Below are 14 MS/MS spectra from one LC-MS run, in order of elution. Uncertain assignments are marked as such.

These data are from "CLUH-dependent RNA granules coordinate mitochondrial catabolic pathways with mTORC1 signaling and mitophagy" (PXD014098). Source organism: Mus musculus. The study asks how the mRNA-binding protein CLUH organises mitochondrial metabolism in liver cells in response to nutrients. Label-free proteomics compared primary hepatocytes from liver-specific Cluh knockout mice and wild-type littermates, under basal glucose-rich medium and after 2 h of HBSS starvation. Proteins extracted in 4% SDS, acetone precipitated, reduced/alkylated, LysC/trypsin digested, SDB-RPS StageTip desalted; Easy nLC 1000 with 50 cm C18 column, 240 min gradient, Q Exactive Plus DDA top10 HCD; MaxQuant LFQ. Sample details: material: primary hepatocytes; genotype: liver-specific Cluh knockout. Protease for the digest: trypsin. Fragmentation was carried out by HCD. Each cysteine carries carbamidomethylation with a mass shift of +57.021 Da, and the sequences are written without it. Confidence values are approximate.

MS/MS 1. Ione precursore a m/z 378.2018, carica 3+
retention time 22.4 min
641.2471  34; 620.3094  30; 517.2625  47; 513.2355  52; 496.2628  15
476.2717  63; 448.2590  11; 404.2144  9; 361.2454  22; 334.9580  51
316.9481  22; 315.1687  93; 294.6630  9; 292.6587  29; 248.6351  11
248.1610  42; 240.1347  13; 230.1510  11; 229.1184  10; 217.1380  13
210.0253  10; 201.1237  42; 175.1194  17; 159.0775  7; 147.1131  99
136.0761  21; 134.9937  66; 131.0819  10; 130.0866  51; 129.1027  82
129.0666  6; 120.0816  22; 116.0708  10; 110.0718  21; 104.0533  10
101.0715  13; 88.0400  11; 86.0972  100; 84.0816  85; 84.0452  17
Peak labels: none
Matches: not identified

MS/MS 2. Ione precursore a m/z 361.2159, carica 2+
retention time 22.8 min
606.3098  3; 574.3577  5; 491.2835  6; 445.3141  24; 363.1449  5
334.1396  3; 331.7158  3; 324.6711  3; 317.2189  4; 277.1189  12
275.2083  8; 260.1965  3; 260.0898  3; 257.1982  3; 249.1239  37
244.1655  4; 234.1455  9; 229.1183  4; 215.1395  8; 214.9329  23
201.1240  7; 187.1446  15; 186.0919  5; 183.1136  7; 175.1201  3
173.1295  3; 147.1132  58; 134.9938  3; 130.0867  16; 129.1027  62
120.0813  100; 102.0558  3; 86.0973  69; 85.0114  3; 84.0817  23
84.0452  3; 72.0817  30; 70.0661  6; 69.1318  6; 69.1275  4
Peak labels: none
Matches: unassigned

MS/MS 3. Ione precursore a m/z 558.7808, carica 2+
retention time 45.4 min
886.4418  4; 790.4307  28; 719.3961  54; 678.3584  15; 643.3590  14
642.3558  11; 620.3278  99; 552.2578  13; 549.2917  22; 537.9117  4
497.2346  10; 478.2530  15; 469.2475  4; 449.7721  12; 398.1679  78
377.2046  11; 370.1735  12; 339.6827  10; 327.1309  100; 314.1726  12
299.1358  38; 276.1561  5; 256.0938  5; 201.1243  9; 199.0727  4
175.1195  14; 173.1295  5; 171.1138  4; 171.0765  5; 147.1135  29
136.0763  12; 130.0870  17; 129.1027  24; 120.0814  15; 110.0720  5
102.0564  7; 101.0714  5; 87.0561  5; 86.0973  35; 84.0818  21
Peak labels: none
Matches: unassigned

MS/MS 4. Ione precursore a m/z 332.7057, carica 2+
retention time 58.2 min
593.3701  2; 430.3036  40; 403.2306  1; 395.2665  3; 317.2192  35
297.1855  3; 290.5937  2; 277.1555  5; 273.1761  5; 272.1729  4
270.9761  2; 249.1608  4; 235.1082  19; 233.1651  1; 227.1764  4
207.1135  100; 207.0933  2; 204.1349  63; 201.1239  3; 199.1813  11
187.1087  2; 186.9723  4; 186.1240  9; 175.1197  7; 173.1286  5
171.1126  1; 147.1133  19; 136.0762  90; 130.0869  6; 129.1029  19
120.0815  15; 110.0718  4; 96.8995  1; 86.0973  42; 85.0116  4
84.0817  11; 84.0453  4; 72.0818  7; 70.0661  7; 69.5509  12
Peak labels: none
Matches: no peptide assigned

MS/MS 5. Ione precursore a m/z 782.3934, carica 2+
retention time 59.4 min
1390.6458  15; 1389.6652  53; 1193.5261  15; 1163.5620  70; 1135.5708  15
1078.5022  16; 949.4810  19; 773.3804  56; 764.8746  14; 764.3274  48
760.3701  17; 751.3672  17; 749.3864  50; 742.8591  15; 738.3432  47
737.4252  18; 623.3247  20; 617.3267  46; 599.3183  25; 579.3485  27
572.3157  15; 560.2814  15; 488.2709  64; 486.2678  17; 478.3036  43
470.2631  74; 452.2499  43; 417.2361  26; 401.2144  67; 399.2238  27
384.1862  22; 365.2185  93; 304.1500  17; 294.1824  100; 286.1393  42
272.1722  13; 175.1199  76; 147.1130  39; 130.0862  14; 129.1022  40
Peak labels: none
Matches: none found

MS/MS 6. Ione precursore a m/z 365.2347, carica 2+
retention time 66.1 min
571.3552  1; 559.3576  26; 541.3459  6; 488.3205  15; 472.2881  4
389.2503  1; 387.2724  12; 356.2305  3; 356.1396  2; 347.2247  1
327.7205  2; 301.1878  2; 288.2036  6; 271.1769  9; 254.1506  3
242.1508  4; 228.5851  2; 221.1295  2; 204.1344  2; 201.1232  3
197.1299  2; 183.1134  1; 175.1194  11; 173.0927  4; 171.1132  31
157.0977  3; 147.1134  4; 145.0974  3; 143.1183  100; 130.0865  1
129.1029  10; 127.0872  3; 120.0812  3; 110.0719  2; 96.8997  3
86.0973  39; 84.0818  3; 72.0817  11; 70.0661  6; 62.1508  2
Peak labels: 175.1194 -> y1, 288.2036 -> y2, 387.2724 -> y3, 488.3205 -> y4, 559.3576 -> y5, 171.1132 -> b2, 242.1508 -> b3, 271.1769 -> y2-NH3, 541.3459 -> y5-H2O, 327.7205 -> y6-H2O^2, 143.1183 -> a2, 356.2305 -> p-H2O^2, 145.0974 -> int AT-CO, 173.0927 -> int AT, 183.1134 -> int TV-H2O, 201.1232 -> int TV, 72.0817 -> imm(V), 86.0973 -> imm(L/I)
Matches:
1. GLATVIR | 0.80

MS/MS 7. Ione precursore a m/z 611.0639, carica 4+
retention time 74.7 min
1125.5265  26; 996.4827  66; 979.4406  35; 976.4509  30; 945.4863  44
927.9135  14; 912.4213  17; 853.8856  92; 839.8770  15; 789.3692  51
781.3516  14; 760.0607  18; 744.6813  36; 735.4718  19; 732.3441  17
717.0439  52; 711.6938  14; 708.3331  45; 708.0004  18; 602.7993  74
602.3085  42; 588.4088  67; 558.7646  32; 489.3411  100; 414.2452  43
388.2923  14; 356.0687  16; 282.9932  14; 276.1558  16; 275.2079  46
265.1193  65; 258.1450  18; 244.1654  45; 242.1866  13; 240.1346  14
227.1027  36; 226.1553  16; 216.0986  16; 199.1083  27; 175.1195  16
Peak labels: none
Matches: no peptide assigned

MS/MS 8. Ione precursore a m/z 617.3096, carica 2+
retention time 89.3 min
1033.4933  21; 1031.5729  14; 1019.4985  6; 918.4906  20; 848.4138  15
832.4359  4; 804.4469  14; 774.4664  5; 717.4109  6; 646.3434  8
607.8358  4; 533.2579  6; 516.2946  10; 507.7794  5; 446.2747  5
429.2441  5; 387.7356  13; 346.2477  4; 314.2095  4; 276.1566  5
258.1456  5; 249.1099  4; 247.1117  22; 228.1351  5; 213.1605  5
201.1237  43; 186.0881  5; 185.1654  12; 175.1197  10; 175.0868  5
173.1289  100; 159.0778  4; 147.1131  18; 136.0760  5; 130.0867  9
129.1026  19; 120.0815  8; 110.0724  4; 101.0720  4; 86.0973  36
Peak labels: none
Matches: no reliable match

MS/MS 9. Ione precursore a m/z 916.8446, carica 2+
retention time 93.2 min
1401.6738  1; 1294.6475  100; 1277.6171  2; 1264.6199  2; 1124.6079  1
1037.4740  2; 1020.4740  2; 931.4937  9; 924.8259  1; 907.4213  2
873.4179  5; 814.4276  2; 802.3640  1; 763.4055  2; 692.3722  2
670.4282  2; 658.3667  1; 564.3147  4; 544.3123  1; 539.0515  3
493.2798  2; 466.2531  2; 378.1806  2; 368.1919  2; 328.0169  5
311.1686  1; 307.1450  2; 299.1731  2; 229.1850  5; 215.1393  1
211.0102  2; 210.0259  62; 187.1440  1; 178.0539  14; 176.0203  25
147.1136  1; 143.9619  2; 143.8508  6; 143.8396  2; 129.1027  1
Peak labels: none
Matches: unknown

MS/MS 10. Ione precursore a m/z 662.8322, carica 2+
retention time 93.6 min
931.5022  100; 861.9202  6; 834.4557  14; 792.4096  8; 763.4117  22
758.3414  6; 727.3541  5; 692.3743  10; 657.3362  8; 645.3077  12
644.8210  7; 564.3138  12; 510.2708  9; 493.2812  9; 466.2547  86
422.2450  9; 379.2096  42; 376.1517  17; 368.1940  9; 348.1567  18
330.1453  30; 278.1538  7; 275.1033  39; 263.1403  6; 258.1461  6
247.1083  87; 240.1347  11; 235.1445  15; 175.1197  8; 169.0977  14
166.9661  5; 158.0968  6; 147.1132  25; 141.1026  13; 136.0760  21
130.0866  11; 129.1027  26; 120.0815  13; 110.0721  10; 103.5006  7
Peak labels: none
Matches: no reliable match

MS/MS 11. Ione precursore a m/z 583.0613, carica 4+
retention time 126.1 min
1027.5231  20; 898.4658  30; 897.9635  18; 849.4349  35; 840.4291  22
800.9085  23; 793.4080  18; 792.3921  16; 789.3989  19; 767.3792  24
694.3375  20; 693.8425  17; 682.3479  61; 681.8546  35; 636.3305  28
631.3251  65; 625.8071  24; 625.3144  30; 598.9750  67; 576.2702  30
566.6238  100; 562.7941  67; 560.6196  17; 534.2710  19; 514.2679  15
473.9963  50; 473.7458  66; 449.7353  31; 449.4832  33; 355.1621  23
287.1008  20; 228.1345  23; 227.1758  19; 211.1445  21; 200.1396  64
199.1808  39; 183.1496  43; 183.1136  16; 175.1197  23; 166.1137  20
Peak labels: 175.1197 -> y1, 166.1137 -> y2^2, 800.9085 -> y14^2, 534.2710 -> y14^3, 849.4349 -> y15^2, 566.6238 -> y15^3, 897.9635 -> y16^2, 598.9750 -> y16^3, 631.3251 -> y17^3, 228.1345 -> b2, 792.3921 -> y14-NH3^2, 840.4291 -> y15-H2O^2, 200.1396 -> a2, 898.4658 -> y16^2 M+1
Matches:
1. NLPLPPPPPPRGGDLMAYDRR | 0.80

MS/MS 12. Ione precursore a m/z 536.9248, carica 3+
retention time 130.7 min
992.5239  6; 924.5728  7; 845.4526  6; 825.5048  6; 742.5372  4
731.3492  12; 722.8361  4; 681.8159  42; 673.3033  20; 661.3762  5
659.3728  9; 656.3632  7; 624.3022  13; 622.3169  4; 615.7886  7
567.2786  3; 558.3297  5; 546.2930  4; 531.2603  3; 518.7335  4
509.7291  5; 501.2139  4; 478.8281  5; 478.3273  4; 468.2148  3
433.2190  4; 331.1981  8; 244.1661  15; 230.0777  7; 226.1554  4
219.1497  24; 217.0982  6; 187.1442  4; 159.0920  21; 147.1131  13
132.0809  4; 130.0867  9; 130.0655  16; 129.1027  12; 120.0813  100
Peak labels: 531.2603 -> y8^2, 624.3022 -> y9^2, 681.8159 -> y10^2, 731.3492 -> y11^2, 230.0777 -> y2-NH3, 615.7886 -> y9-NH3^2, 673.3033 -> y10-NH3^2, 722.8361 -> y11-NH3^2, 219.1497 -> a2, 120.0813 -> imm(F), 159.0920 -> imm(W)
Matches:
1. FVDWIEREMRNN | 0.90
Chemical formula: C70H105N21O21S | Explained intensity: 57% | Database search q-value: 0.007 | Taxon: Mus musculus

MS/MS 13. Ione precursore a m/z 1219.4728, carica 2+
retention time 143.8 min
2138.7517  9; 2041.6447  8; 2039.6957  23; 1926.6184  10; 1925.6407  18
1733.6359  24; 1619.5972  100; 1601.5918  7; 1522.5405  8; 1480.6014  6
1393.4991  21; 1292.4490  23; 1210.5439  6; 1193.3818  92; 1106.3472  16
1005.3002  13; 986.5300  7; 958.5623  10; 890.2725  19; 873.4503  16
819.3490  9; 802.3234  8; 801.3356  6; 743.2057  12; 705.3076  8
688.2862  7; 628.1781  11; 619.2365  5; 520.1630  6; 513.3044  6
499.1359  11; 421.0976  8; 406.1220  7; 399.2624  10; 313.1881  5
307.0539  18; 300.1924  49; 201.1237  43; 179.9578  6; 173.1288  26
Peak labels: none
Matches: unidentified

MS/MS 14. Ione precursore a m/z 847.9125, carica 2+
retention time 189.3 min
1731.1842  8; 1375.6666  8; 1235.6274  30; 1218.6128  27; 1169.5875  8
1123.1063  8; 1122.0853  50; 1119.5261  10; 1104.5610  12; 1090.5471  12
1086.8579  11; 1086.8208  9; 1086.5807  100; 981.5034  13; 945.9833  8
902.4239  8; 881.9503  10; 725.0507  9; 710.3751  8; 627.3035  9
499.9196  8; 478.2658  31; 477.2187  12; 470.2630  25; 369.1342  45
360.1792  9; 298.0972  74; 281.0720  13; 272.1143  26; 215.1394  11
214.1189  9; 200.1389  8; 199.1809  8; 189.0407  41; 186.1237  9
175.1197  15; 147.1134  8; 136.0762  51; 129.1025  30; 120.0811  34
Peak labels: none
Matches: no reliable match